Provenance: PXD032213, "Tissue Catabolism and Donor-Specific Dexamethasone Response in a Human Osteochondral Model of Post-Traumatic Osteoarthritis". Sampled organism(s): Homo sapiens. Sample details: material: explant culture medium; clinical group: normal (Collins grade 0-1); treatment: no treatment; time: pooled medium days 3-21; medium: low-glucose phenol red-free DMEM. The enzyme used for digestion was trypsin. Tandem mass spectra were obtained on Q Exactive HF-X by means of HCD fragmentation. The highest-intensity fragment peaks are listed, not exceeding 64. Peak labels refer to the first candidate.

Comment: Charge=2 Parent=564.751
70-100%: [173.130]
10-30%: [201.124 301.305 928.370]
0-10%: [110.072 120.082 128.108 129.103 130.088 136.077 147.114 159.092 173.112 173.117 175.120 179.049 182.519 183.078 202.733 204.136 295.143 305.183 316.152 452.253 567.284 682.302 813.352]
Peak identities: y1 (147.114), y2 (204.136), y3 (305.183), y4 (452.253), y5 (567.284), y6 (682.302), y7 (813.352), y8 (928.370), b2 (201.124), b3 (316.152), y1-H2O (129.103), y1-NH3 (130.088), a2 (173.130), Imm-F (120.082)
First choice: SIDMDDFTGK
Conf.: firm, 99%
Formula: C47H73N11O19S | Cleavages seen: 8 of 9 | Precursor neutral mass: 1127.487 Da